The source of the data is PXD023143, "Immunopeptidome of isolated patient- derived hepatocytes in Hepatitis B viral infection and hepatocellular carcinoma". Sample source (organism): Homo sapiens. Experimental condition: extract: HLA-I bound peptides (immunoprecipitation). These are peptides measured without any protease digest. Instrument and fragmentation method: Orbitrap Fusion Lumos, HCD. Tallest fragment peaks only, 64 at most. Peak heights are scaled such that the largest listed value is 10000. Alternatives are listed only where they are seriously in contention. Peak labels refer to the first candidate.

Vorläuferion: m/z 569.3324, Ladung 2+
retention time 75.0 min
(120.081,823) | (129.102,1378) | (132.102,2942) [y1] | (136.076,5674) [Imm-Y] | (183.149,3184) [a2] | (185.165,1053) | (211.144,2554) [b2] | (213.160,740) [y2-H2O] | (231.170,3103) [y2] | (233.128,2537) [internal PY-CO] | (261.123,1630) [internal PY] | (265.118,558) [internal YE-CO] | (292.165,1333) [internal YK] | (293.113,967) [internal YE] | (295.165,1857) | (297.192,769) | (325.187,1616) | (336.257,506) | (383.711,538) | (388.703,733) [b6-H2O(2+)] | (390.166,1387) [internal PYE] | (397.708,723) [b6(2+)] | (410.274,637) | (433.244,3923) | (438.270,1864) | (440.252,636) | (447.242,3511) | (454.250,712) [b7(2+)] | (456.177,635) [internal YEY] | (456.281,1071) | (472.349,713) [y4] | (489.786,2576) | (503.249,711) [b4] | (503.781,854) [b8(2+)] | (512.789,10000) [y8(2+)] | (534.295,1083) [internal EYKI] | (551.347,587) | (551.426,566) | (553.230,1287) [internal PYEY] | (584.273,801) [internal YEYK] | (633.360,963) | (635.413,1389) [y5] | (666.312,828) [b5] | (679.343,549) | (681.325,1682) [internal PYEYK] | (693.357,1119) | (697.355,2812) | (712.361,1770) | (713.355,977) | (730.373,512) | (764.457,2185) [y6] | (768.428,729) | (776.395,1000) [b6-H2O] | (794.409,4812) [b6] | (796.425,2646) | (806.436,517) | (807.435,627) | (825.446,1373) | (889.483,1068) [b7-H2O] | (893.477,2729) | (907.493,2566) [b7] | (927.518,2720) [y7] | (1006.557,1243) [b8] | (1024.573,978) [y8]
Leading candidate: LPYEYKIVI - very strong, 99%
Mods: none; Chemical formula: C57H88N10O14; Calculated mass: 1136.6481 Da; Share of listed intensity explained: 61%; Bonds covered: 8 of 8; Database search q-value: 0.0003